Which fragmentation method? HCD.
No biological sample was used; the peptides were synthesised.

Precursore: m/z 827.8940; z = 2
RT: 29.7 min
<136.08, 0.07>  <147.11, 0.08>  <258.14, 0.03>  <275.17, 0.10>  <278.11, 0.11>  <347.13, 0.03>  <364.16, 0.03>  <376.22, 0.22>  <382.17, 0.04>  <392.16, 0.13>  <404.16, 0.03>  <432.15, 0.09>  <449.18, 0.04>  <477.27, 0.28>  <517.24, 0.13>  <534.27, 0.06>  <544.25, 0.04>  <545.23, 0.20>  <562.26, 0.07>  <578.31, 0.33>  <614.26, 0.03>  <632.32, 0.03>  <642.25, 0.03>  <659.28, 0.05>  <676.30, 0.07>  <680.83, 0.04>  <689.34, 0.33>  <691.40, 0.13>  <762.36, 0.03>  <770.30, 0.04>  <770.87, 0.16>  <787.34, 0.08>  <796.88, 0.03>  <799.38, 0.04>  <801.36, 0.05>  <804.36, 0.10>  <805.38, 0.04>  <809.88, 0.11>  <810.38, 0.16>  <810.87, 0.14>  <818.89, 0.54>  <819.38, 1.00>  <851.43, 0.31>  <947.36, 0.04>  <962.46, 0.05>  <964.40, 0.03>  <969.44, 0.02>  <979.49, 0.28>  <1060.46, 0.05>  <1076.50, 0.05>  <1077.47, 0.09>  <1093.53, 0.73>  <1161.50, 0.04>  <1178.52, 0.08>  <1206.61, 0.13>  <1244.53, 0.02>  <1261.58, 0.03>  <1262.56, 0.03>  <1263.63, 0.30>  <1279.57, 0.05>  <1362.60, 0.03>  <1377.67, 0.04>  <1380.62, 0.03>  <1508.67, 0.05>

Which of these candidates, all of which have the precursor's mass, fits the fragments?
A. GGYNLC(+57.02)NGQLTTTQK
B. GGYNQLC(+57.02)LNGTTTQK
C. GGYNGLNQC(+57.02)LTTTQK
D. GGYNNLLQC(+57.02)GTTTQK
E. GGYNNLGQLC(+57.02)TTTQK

Choice C (GGYNGLNQC(+57.02)LTTTQK). The b and y ion matches total 20 for A, 18 for B, 28 for C, 18 for D and 22 for E.

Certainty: 99%
Ion assignments:
| m/z | ion |
|---|---|
| 147.11 | y1 |
| 275.17 | y2 |
| 376.22 | y3 |
| 477.27 | y4 |
| 578.31 | y5 |
| 691.40 | y6 |
| 851.43 | y7 |
| 979.49 | y8 |
| 1093.53 | y9 |
| 1206.61 | y10 |
| 1263.63 | y11 |
| 632.32 | y11(2+) |
| 1377.67 | y12 |
| 689.34 | y12(2+) |
| 770.87 | y13(2+) |
| 799.38 | y14(2+) |
| 278.11 | b3 |
| 392.16 | b4 |
| 449.18 | b5 |
| 562.26 | b6 |
| 676.30 | b7 |
| 804.36 | b8 |
| 964.40 | b9 |
| 1077.47 | b10 |
| 1178.52 | b11 |
| 1279.57 | b12 |
| 1380.62 | b13 |
| 1508.67 | b14 |
| 258.14 | y2-NH3 |
| 962.46 | y8-NH3 |
| 1076.50 | y9-NH3 |
| 680.83 | y12-NH3(2+) |
| 762.36 | y13-NH3(2+) |
| 432.15 | b5-NH3 |
| 544.25 | b6-H2O |
| 545.23 | b6-NH3 |
| 659.28 | b7-NH3 |
| 787.34 | b8-NH3 |
| 947.36 | b9-NH3 |
| 1161.50 | b11-NH3 |
| 1362.60 | b13-H2O |
| 364.16 | a4 |
| 534.27 | a6 |
| 818.89 | precursor-H2O(2+) |
| 819.38 | precursor-NH3(2+) |
| 136.08 | immonium Y |